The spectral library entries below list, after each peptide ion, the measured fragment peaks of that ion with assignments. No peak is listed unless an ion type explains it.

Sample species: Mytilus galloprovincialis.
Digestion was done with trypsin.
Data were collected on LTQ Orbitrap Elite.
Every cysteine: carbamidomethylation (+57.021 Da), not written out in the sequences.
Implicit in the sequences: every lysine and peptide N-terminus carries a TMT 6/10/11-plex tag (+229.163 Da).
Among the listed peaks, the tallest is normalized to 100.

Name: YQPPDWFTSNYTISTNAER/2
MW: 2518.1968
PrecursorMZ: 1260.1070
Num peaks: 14
159.091 17 W immonium
175.119 22 y1
230.170 91 tag ion
365.239 30 a1
393.233 68 b1
493.297 35 a2
521.292 100 b2
677.323 19 y6
830.422 21 b5
1255.577 37 y11
1356.623 20 y12
1503.696 29 y13
1689.787 96 y14
1901.861 31 y16
Reliability: confident

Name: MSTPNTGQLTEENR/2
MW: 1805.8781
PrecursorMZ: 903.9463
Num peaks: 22
175.119 12 y1
230.170 69 tag ion
272.135 12 y2-17
289.162 20 y2
333.215 19 a1
361.211 28 b1
418.204 13 y3
448.243 33 b2
521.295 26 a3
549.292 36 b3
648.297 10 y5
760.386 15 b5
761.378 9 y6
918.457 12 b7
946.462 20 y8
1018.522 9 a8
1046.510 30 b8
1161.552 10 y10
1241.576 19 y11-17
1258.602 100 y11
1359.646 21 y12
1446.680 52 y13
Reliability: confident

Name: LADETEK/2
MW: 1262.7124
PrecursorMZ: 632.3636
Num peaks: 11
230.170 100 tag ion
315.259 21 a1
343.254 31 b1
376.275 27 y1
414.290 10 b2
505.318 10 y2
529.318 37 b3
606.366 11 y3
658.359 14 b4
735.409 19 y4
850.434 14 y5
Reliability: confident